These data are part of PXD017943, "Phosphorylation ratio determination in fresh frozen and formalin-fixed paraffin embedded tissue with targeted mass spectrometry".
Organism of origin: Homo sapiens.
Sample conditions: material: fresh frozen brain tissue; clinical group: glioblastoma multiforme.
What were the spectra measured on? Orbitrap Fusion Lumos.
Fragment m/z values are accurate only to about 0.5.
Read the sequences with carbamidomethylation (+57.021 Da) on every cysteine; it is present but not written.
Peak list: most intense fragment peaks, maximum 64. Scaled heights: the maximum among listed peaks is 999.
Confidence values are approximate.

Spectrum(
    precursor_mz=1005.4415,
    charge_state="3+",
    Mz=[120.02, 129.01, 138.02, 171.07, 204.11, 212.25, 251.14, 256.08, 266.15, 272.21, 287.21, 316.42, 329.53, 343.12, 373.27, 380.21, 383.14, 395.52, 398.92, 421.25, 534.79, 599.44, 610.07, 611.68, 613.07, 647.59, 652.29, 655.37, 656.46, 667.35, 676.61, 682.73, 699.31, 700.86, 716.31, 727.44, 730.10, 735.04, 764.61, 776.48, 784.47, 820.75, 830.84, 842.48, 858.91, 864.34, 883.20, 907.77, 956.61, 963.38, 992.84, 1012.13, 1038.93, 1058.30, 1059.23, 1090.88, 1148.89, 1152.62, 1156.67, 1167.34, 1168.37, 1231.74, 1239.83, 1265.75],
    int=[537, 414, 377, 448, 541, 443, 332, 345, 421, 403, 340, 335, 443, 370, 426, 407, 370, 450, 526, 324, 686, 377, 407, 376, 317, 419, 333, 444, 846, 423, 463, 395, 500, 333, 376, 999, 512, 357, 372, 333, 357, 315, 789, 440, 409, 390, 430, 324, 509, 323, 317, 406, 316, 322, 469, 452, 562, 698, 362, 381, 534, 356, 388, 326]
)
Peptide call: RDS[+79.9663]LFCPDELDSLFSYFDAGAAGAGPR - 98%
Explained intensity: 19%; Cleavages seen: 6 of 26; From protein: Arf-GAP with coiled-coil, ANK repeat and PH domain-containing protein 3 (ACAP3, Q96P50); Position in protein: 578-604; Protein's organism: Homo sapiens; Measured neutral mass: 3013.303 Da; Residues whose order the peaks leave open: R1-F5, C6-S15, Y16-F17, A21-R27
Ions assigned:
- 120.02: imm F
- 272.21: y2 or b2
- 599.44: y7
- 656.46: y8
- 699.31: b5
- 727.44: y9
- 842.48: y10
- 883.20: b15-H3PO4²⁺
- 1152.62: y12